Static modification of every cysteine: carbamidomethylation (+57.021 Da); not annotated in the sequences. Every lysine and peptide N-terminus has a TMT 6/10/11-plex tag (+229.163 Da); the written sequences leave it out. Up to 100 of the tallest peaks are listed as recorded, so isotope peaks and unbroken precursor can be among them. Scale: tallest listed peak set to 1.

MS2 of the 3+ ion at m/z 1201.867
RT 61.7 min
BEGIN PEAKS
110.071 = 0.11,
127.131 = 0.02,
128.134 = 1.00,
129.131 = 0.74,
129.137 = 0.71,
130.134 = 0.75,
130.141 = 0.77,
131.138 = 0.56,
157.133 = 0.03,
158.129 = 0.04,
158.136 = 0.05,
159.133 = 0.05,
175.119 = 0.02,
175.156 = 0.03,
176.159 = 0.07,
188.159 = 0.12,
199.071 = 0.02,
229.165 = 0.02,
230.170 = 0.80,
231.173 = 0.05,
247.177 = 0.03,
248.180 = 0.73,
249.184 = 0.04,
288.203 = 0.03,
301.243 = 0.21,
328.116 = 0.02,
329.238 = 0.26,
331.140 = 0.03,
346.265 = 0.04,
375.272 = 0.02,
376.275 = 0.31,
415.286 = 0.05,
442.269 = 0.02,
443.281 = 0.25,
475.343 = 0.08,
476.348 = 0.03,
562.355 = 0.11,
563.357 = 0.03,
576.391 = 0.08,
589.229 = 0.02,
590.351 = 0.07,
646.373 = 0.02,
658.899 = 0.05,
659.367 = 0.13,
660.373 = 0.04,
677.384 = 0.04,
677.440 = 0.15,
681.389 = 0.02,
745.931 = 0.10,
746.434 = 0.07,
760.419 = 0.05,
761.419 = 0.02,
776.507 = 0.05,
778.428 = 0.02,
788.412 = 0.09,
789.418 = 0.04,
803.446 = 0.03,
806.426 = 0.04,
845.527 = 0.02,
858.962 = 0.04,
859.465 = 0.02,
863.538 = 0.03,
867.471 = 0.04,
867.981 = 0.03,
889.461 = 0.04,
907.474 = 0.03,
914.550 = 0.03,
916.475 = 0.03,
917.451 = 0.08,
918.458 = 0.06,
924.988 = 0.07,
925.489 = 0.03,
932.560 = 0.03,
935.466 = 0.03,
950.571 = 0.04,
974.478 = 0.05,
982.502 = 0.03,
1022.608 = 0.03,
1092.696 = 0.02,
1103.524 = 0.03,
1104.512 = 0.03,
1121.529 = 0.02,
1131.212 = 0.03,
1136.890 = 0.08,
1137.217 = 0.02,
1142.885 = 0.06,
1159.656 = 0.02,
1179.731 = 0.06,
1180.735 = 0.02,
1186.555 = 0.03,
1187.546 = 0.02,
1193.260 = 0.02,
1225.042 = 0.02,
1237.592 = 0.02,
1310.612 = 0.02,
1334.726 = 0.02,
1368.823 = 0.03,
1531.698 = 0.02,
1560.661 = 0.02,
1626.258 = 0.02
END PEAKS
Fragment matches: 128.134 reporter ion, 230.170 intact tag, 130.141 reporter ion, 130.134 reporter ion, 129.131 reporter ion, 129.137 reporter ion, 131.138 reporter ion, 329.238 b(1), 443.281 b(2), 301.243 a(1), 659.367 b(4)-H2O, 562.355 a(3), 110.071 immonium H, 788.412 b(5)-H2O, 917.451 b(6)-H2O, 590.351 b(3), 918.458 b(6)-H2O M+1, 231.173 intact tag M+1, 415.286 a(2), 974.478 b(7)-H2O, 806.426 b(5), 789.418 b(5)-H2O M+1, 660.373 b(4)-H2O M+1, 677.384 b(4), 1103.524 b(8)-H2O, 907.474 a(6), 1104.512 b(8)-NH3, 935.466 b(6), 563.357 a(3) M+1, 175.119 y(1), 1121.529 b(8), 127.131 reporter ion, 778.428 a(5)
Potential peptides:
* VNFSEEGETEEDDQDSSHS[Phospho]S[Phospho]VTTVKAR at M+2 - 10%
* VNFSEEGETEEDDQDS[Phospho]SHS[Phospho]SVTTVKAR at M+2 - 5%
* VNFSEEGETEEDDQDS[Phospho]SHSS[Phospho]VTTVKAR at M+2 - 5%
* VNFSEEGETEEDDQDSSHSS[Phospho]VTT[Phospho]VKAR at M+2 - 5%
Measured neutral mass: 3602.579 Da (M+2 peak)

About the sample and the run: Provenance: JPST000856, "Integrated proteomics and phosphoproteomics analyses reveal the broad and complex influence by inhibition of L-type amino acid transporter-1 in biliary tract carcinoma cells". The biological source of the sample is Homo sapiens. The sample: strain: KKU-213; material: biliary tract cancer cells; extract: IMAC phosphopeptide enrichment. Enzymatic digestion was performed using trypsin. Recorded on Q Exactive.